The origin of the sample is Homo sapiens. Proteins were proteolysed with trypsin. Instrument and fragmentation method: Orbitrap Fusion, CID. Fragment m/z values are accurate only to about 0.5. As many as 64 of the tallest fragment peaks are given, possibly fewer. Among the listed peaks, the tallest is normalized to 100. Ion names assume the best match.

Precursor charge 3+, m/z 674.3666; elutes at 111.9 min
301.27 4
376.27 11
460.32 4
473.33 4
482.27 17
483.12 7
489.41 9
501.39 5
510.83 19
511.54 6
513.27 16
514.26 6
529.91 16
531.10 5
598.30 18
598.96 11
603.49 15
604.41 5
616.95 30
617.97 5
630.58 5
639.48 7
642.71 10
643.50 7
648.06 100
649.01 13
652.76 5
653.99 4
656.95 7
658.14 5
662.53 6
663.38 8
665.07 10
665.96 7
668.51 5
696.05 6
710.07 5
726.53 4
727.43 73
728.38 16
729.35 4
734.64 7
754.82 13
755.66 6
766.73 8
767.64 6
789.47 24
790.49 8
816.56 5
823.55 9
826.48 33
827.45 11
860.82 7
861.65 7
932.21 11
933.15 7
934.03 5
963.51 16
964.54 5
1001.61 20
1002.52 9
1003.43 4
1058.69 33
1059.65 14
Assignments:
301.27 b(1)
376.27 y(1)
482.27 b(7)²⁺
489.41 y(2)
510.83 b(8)²⁺
513.27 b(3)
514.26 b(3) isotope
529.91 y(7)²⁺
598.30 y(8)²⁺
603.49 y(3)
604.41 y(3) isotope
616.95 b(10)²⁺
648.06 y(9)²⁺
710.07 b(11)²⁺
727.43 b(5)
728.38 b(5) isotope
754.82 y(11)²⁺
766.73 b(12)²⁺
789.47 y(4)
790.49 y(4) isotope
823.55 b(13)²⁺
826.48 b(6)
827.45 b(6) isotope
963.51 b(7)
964.54 b(7) isotope
1001.61 y(6)
1002.52 y(6) isotope
1058.69 y(7)
1059.65 y(7) isotope
Leading candidate: [TMT6plex]-APDVDVHGPDWNLK[TMT6plex]
Chance of being right: 0.99
Chemical formula: C86[13C]8H143N21[15N]2O26
Monoisotopic mass: 2020.0784 Da
Intensity explained: 72%
Backbone bonds with an ion: 10 of 13
Protein: Neuroblast differentiation-associated protein AHNAK (AHNAK, Q09666)